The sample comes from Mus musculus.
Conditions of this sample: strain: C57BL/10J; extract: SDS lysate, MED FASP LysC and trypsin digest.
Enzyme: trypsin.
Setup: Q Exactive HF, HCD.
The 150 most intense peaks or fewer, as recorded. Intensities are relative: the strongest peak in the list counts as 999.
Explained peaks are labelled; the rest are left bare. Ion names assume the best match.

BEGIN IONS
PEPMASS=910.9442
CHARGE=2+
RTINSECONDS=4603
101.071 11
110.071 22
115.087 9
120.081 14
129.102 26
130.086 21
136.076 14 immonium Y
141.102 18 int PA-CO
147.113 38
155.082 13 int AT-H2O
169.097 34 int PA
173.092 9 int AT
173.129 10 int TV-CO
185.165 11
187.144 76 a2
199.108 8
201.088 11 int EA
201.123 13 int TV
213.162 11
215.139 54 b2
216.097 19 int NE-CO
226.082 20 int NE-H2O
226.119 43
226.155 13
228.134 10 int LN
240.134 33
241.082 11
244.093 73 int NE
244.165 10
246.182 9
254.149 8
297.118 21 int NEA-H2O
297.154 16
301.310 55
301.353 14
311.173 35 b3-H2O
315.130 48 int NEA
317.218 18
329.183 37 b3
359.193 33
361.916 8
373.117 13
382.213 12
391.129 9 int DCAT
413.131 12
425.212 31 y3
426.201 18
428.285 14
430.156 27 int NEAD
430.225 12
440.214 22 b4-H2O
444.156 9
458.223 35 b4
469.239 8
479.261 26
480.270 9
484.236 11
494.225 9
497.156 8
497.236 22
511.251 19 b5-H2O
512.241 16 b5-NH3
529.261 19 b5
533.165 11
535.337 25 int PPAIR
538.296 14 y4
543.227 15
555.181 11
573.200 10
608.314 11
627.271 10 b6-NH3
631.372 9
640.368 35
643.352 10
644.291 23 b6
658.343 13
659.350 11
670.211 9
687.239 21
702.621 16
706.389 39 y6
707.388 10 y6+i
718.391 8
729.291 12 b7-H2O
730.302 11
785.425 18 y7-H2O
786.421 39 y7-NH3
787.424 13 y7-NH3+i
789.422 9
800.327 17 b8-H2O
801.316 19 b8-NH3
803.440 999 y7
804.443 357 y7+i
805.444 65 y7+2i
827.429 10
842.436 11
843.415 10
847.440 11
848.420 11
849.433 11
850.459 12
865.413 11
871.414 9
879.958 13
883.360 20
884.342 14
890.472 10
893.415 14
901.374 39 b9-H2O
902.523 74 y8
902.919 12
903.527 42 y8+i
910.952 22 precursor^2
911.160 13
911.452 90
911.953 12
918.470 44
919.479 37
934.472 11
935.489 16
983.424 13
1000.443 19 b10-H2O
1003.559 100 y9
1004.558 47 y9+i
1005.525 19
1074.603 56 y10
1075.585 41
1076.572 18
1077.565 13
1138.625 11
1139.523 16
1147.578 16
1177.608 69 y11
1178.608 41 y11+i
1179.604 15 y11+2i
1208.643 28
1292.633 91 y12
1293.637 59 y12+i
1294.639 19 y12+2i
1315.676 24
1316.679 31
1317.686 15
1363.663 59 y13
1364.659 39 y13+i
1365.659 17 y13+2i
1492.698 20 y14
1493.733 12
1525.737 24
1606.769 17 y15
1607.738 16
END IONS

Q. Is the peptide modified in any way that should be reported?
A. No, none.

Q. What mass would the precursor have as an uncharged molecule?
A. The neutral mass is 1819.874 Da, from (m/z − 1.00728) × 2.

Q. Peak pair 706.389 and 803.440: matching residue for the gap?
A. Subtraction gives 97.051, which matches the residue mass of proline (P) (97.053).

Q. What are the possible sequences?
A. TLNEADCATVPPAIRSY [99%]

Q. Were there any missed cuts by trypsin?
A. 1, after R15.

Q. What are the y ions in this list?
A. y3, y4, y6, y7, y8, y9, y10, y11, y12, y13, y14 and y15.